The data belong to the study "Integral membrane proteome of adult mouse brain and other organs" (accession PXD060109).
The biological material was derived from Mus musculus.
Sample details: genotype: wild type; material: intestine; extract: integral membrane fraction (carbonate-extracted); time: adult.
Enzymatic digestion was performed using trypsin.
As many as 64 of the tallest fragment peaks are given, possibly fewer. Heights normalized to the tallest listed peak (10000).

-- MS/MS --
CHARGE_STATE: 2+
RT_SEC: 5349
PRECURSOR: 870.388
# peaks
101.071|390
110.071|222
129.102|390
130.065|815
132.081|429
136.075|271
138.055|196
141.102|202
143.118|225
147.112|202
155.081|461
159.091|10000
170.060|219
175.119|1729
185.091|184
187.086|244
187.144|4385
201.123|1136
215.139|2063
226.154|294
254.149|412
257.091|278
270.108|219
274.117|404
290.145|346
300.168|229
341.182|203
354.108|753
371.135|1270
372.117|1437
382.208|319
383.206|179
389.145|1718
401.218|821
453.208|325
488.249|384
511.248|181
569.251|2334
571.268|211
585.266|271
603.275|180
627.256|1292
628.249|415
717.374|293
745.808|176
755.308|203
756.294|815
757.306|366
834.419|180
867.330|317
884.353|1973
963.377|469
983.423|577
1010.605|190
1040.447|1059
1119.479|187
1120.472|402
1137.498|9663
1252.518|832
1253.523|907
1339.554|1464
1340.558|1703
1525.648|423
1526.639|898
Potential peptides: {"TLWSDPGVQEC[Propionamide]YDR": "90%"}
Modifications: propionamide on C11
Elemental formula: C75H110N20O26S
Intensity explained: 82%
Protein: Guanine nucleotide-binding protein subunit alpha-11 (Gna11, P21278)
Position in protein: 134-147
Organism: Mus musculus
Precursor neutral mass: 1738.761 Da
Identified fragments:
| m/z | ion |
|---|---|
| 175.119 | y1 |
| 290.145 | y2 |
| 453.208 | y3 |
| 627.256 | y4 |
| 756.294 | y5 |
| 884.353 | y6 |
| 983.423 | y7 |
| 1040.447 | y8 |
| 1137.498 | y9 |
| 569.251 | y9^2 |
| 1252.518 | y10 |
| 1339.554 | y11 |
| 1525.648 | y12 |
| 215.139 | b2 |
| 401.218 | b3 |
| 488.249 | b4 |
| 603.275 | b5 |
| 867.330 | y6-NH3 |
| 1119.479 | y9-H2O |
| 1120.472 | y9-NH3 |
| 383.206 | b3-H2O |
| 585.266 | b5-H2O |
| 187.144 | a2 |
| 155.081 | int. PG |
| 254.149 | int. PGV |
| 270.108 | int. DPG |
| 274.117 | int. WS |
| 300.168 | int. LW |
| 371.135 | int. WSD-H2O |
| 382.208 | int. PGVQ |
| 389.145 | int. WSD |
| 511.248 | int. PGVQE |
| 101.071 | imm(Q) |
| 136.075 | imm(Y) |
| 159.091 | imm(W) |
| 1253.523 | y10 13C |
| 1340.558 | y11 13C |